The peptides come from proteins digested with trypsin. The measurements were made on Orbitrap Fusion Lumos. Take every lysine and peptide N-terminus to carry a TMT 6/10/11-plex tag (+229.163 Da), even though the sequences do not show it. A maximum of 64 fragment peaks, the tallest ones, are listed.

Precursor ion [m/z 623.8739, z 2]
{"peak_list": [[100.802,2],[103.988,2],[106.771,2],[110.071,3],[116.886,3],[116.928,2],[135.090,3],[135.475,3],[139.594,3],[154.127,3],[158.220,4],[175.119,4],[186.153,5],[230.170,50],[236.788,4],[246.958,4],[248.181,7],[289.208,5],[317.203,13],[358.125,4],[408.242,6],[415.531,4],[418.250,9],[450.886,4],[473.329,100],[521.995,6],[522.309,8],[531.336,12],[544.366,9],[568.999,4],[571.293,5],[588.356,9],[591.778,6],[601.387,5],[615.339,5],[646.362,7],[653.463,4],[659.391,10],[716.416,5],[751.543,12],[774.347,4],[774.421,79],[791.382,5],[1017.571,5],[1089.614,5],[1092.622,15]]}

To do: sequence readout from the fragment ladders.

Neutral precursor mass: 1245.733 Da, from m/z 623.8739 at charge 2+.

b fragments, read from the N-terminus, starting with one proton (1.007):
b1 317.203: +316.196 = S with the terminal +229.16
b2 418.250: +101.047 = T
b3 531.336: +113.086 = L/I
b4 588.356: +57.020 = G
b5 659.391: +71.035 = A
b6 774.421: +115.030 = D
Beyond the last b ion, up to the whole peptide (MH+, less water): 454.31 = possibly K(+229.16) + P

These steps get as far as STLGAD[gap 454.31], leaving the gaps open. Mass does not tell L from I, so L stands for either.

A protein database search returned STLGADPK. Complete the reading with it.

PK(+229.16) weighs 454.311, for the gap of 454.31.
Total: 1245.733 Da calculated, 1245.733 Da from the precursor.

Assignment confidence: very strong, 98%
Fragment annotation:
tag ion	230.170
a1	289.208
b1	317.203
b2	418.250
y2	473.329
b3	531.336
b4	588.356
b5	659.391
y5	716.416
b6	774.421